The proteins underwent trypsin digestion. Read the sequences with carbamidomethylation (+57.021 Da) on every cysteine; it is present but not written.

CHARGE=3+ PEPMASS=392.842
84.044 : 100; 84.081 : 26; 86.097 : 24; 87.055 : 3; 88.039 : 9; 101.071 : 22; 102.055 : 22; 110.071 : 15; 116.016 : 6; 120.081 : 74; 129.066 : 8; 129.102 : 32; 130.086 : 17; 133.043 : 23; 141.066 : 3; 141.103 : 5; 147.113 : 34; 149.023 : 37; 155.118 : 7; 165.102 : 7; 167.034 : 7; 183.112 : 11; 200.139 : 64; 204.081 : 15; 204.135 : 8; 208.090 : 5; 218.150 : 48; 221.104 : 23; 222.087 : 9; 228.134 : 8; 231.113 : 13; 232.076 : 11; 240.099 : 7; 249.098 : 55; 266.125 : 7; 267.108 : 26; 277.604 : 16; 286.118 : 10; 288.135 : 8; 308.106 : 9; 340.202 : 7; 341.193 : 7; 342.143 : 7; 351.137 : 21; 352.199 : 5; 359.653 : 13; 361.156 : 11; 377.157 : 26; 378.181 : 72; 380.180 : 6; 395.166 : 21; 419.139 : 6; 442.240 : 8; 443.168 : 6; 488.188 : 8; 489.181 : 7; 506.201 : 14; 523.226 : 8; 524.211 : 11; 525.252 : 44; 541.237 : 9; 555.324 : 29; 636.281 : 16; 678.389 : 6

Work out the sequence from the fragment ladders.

The precursor appears at m/z 392.842 with charge 3+; its neutral mass is 1175.504 Da.

Reading the y ions from the C-terminus, with water plus a proton (19.018) as the start:
y1 147.113: +128.095 = K
y2 218.150: +71.037 = A
y3 378.181: +160.031 = C(+57.02)
y4 525.252: +147.071 = F
Step from the last y ion to MH+: 651.26 = residues left unassigned

b ions, from the N-terminus, starting at a proton (1.007):
b2 267.108: +266.101 = possibly E + H
b3 395.166: +128.058 = Q
b4 524.211: +129.045 = E

Across the two ladders, b 524.211 to the complement of y 525.252: 128.06 = Q

These steps get as far as {266.101}QEQFCAK, leaving the gaps open.

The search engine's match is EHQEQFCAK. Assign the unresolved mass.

Gap 266.101 -> EH (266.102)
Peptide mass: 1175.503 Da (calculated).

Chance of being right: 99%
Marked peaks: 84.04 -> Imm-E-18; 120.08 -> Imm-F; 378.18 -> y3; 200.14 -> y2-18; 249.10 -> b2-18; 218.15 -> y2; 525.25 -> y4; 147.11 -> y1; 129.10 -> y1-18; 267.11 -> b2; 377.16 -> b3-18; 84.08 -> Imm-K-17; 133.04 -> Imm-C(cam); 101.07 -> Imm-Q; 102.06 -> a1; 395.17 -> b3; 130.09 -> y1-17; 636.28 -> y5-17; 204.08 -> int. CA-28; 110.07 -> Imm-H; 506.20 -> b4-18; 361.16 -> y3-17; 232.08 -> int. CA; 524.21 -> b4; 308.11 -> int. FC; 523.23 -> int. HQEQ; 266.13 -> int. HQ